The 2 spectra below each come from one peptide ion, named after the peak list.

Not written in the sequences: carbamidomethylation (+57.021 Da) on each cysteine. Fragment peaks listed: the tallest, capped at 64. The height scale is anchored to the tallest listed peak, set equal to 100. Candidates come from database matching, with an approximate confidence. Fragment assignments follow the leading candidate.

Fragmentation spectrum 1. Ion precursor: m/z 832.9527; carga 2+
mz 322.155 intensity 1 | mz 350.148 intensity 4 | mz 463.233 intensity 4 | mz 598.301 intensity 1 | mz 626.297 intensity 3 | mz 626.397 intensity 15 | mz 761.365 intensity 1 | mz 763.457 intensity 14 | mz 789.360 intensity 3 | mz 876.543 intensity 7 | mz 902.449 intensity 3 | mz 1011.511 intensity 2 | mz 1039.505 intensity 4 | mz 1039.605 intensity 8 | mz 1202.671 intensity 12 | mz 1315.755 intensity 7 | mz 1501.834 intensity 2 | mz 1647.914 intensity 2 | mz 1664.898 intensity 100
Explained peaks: y5 at 626.397 | y6 at 763.457 | y7 at 876.543 | y8 at 1039.605 | y9 at 1202.671 | y10 at 1315.755 | y11 at 1501.834 | b2 at 350.148 | b3 at 463.233 | b4 at 626.297 | b5 at 789.360 | b6 at 902.449 | b7 at 1039.505 | a2 at 322.155 | a4 at 598.301 | a5 at 761.365 | a7 at 1011.511 | prec at 1664.898
Candidates:
- YWLYYLHPILQR	99%
PTMs: none | Error: +2.0 ppm | Precursor neutral mass: 1663.891 Da

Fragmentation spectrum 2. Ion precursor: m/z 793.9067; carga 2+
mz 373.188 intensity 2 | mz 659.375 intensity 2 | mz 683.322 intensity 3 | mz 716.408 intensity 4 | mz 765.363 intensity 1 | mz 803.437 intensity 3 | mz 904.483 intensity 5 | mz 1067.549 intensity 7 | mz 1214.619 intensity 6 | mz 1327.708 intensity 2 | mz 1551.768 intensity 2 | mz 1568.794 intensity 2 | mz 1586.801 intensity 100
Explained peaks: y6 at 659.375 | y7 at 716.408 | y8 at 803.437 | y9 at 904.483 | y10 at 1067.549 | y11 at 1214.619 | y12 at 1327.708 | b4 at 373.188 | b6 at 683.322 | prec at 1586.801
Candidates:
- GAMIFYTSGTTGRPK	99%
PTMs: none | Error: +4.1 ppm | Precursor neutral mass: 1585.799 Da

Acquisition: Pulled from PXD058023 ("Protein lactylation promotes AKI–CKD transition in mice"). Origin (species): Mus musculus. Protease used: trypsin. The experiment used timsTOF Pro as its mass spectrometer. Charge deconvolution was applied to those fragments whose charge was readable.